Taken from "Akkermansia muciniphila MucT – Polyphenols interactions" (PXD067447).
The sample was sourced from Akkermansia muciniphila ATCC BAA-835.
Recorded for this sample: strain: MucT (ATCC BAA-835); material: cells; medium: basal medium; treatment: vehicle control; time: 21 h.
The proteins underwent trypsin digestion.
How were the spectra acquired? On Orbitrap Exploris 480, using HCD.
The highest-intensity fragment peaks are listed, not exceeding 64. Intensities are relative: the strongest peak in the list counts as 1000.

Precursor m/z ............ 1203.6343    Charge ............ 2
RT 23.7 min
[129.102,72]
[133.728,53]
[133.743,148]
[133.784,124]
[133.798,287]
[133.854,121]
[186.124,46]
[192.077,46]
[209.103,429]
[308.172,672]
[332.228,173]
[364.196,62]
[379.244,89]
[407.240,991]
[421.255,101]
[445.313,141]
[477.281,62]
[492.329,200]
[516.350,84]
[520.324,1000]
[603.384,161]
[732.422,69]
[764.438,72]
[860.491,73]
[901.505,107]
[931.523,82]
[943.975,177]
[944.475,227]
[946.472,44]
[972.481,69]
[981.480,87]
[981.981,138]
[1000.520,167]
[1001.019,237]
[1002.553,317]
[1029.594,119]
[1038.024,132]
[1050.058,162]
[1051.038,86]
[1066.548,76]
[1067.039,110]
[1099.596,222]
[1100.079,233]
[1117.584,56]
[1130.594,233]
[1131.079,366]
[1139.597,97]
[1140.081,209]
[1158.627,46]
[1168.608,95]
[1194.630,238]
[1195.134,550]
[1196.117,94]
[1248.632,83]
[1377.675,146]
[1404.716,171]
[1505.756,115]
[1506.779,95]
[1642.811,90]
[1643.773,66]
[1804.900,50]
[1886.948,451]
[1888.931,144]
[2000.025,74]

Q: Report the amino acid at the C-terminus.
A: That is lysine (K).

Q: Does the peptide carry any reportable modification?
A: No, none to report.

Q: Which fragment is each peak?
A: 129.102 is y1-H2O; 186.124 is int(GK); 209.103 is b2; 308.172 is b3; 332.228 is y3; 379.244 is a4; 407.240 is b4; 445.313 is y4; 492.329 is a5; 516.350 is y5; 520.324 is b5; 603.384 is y6; 732.422 is y7; 764.438 is b7; 860.491 is y8; 901.505 is b8; 931.523 is y9; 943.975 is y17++; 944.475 is y17++ M+1; 972.481 is b18-H2O++; 981.480 is b18++; 981.981 is b18++ M+1; 1000.520 is y18++; 1001.019 is y18++ M+1; 1002.553 is y10; 1029.594 is b9; 1038.024 is b19++; 1050.058 is y19++; 1066.548 is b20++; 1099.596 is y20++; 1117.584 is y11; 1130.594 is b21++; 1158.627 is b10; 1194.630 is precursor-H2O++; 1195.134 is precursor-NH3++; 1248.632 is y12; 1377.675 is y13; 1404.716 is b12; 1505.756 is y14; 1642.811 is y15; 1886.948 is y17; 2000.025 is y18

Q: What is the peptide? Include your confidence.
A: AHVVLPFHKEMDAAQESALGKK
How sure: 99%

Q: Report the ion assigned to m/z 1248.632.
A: The identity of the m/z 1248.632 peak is y12: the last 12 residues (MDAAQESALGKK), charge 1+.

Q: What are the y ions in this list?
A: y3, y4, y5, y6, y7, y8, y9, y10, y11, y12, y13, y14, y15, y17, y18, y19 and y20.

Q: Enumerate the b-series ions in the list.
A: b2, b3, b4, b5, b7, b8, b9, b10, b12, b18, b19, b20 and b21.